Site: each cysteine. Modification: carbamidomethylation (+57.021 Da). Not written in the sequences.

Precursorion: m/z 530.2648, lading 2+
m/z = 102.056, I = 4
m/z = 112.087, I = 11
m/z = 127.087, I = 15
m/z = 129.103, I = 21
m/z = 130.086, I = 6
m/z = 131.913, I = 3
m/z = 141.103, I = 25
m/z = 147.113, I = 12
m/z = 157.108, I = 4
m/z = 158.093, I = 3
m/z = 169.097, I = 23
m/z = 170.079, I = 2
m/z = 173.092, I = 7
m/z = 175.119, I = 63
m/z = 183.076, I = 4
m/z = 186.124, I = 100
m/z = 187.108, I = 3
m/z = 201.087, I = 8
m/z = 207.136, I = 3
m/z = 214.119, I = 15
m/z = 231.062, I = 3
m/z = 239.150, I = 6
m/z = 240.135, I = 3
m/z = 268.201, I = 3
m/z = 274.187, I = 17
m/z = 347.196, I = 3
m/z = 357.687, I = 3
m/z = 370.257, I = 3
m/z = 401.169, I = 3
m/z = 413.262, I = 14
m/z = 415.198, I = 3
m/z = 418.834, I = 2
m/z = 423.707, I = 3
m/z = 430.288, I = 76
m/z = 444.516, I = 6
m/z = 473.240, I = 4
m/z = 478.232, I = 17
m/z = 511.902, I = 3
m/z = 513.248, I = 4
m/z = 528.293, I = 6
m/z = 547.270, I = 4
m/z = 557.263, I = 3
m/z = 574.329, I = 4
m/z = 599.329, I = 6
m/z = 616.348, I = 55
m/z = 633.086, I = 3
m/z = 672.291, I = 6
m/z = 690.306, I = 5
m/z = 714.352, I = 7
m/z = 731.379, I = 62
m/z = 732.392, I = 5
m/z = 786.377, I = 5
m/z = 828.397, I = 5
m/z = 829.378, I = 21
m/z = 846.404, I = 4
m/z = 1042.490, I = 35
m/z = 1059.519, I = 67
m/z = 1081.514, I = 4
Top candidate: NVDDADVRR
ID confidence: 0.99
Next best: -
Elemental formula: C41H70N16O17
Monoisotopic mass: 1058.5105 Da
From protein: Tyrosine--tRNA ligase (tyrS, A0AA87NVM3)
Location: 271-279
Marked peaks:
y1+ 175.119
y3+ 430.288
y5+ 616.348
y6+ 731.379
y7+ 846.404
y7++ 423.707
y8++ 473.240
b2+ 214.119
y1-H2O+ 157.108
y1-NH3+ 158.093
y3-NH3+ 413.262
y4-NH3+ 528.293
y5-NH3+ 599.329
y6-NH3+ 714.352
y7-H2O+ 828.397
y7-NH3+ 829.378
a2+ 186.124
parent+ 1059.519
int. DD 231.062
int. VDDA 401.169
immonium R-NH3 112.087

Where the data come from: The sample: material: cell pellet. Protease: trypsin. Run on Q Exactive.